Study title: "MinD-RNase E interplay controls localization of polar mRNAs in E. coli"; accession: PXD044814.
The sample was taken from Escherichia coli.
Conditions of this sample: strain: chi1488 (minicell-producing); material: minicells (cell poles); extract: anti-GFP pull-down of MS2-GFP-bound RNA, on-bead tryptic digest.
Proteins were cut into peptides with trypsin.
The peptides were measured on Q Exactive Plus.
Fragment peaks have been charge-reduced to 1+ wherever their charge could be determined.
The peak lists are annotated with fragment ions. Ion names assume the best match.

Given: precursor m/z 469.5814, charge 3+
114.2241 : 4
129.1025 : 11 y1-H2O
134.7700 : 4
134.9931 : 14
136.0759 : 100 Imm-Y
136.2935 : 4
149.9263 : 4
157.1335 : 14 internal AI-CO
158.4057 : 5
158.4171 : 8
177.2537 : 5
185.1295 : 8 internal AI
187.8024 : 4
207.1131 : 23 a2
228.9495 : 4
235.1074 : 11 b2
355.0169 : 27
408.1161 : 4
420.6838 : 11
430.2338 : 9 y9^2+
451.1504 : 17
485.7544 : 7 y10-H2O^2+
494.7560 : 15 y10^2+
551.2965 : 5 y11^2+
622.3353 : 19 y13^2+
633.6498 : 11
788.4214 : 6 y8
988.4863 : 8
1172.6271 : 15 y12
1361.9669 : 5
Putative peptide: YAAIEAGDKAAAQK (fairly high)
Mods: none; Molecular formula: C61H99N17O21; Monoisotopic mass: 1405.7201 Da; Precursor mass error: +1.6 ppm; Backbone bonds with an ion: 6 of 13; Order not shown by the fragments: G7-K14